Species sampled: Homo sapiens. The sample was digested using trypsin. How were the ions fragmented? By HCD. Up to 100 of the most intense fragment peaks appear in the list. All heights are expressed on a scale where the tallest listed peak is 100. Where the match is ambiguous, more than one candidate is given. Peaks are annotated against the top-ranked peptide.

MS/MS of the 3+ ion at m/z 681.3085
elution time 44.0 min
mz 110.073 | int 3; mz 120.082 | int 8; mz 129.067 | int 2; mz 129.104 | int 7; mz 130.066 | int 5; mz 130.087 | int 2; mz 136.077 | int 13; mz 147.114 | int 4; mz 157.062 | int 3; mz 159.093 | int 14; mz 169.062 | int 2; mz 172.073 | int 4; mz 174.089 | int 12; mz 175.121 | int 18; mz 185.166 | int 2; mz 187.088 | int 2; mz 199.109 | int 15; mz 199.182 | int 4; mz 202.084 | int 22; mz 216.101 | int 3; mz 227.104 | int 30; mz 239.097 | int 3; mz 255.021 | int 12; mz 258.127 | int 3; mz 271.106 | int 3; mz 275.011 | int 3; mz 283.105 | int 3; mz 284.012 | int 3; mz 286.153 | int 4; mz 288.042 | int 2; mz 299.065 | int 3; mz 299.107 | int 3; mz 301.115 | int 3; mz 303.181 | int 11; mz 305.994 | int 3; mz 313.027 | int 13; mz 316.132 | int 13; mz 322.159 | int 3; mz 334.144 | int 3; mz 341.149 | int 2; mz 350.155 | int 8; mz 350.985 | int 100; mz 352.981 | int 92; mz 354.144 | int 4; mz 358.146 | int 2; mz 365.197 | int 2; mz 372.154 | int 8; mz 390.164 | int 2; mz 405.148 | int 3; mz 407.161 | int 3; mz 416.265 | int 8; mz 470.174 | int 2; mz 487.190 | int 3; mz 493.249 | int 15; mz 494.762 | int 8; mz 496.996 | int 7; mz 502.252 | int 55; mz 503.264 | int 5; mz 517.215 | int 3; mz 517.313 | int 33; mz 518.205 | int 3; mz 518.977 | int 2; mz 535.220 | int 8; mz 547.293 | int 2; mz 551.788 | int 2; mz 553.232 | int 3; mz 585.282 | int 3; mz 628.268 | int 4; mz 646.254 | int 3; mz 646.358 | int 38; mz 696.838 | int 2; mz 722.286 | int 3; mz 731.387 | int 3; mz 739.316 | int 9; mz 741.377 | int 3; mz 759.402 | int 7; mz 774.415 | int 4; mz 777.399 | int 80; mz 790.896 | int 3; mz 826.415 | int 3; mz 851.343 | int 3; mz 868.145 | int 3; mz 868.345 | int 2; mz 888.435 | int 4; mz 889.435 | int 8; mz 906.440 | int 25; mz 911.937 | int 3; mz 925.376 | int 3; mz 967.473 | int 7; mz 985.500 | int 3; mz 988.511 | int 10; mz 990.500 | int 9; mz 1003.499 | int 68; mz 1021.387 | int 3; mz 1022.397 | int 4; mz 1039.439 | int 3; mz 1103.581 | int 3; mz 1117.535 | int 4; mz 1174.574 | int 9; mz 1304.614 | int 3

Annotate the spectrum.
136.077,imm Y
159.093,imm W
172.073,int(GN)
174.089,a2+
175.121,y1+
199.109,int(PE-CO)
202.084,b2+
227.104,int(PE)
271.106,b3-H2O+
283.105,int(EGN-H2O)
286.153,y2-NH3+
301.115,int(EGN)
303.181,y2+
316.132,int(WE)
322.159,int(YW-CO)
341.149,int(NPE)
350.155,int(YW)
358.146,int(PEM)
372.154,b4-H2O+
390.164,b4+
416.265,y3+
487.190,int(PEME)
493.249,y8-H2O++
502.252,y8++
517.313,y4+
535.220,b5-H2O+
553.232,b5+
646.358,y5+
722.286,b6-NH3+
739.316,b6+
777.399,y6+
888.435,y7-H2O+
906.440,y7+
925.376,b8+
1003.499,y8+
1022.397,b9-NH3+
1117.535,y9+
1174.574,y10+

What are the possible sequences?
NSSTYWEGNPEMETLQR (prob. 99%)

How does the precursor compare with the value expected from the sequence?
The theoretical value, m/z 681.3022, yields a relative error of +9.3 ppm.